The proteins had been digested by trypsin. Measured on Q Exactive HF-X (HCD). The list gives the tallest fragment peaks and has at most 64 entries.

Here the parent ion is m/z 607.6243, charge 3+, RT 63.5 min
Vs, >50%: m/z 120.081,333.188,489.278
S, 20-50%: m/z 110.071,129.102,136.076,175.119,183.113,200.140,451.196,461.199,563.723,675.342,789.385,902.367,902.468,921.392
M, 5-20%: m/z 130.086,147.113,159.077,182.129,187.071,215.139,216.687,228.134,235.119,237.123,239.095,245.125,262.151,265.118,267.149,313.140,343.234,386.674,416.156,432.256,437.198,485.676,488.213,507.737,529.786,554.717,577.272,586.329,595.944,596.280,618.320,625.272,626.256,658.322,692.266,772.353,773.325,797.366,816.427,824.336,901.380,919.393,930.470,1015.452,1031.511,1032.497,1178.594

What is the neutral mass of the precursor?
That works out to 1819.851 Da: (m/z − 1.00728) × 3.

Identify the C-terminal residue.
R (arginine).

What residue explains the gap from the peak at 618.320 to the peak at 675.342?
Observed 57.022, residue mass 57.021, matched to glycine (G).

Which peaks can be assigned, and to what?
175.119,y1 +R
262.151,y2 +S
333.188,y3 +A
432.256,y4 +V
489.278,y5 +G
618.320,y6 +E
675.342,y7 +G
789.385,y8 +N
902.468,y9 +L
1031.511,y10 +E
658.322,y12++ +HF
797.366,y14++ +YD
228.134,b2 +QV
919.393,b7
245.125,y2-NH3
488.213,b4-H2O
625.272,b5-H2O
626.256,b5-NH3
313.140,b5-H2O++
773.325,b6-NH3
386.674,b6-H2O++
901.380,b7-H2O
902.367,b7-NH3
451.196,b7-H2O++
1015.452,b8-NH3
507.737,b8-H2O++
200.140,a2
159.077,internal-AS
187.071,internal-GE
416.156,internal-YDH
110.071,immonium H
120.081,immonium F
136.076,immonium Y

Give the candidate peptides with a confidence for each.
QVYDHFELNGEGVASR - very strong

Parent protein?
Transketolase (A0A0F7SRS6), residues 642 to 657.

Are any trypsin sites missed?
None.

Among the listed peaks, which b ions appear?
b2 and b7.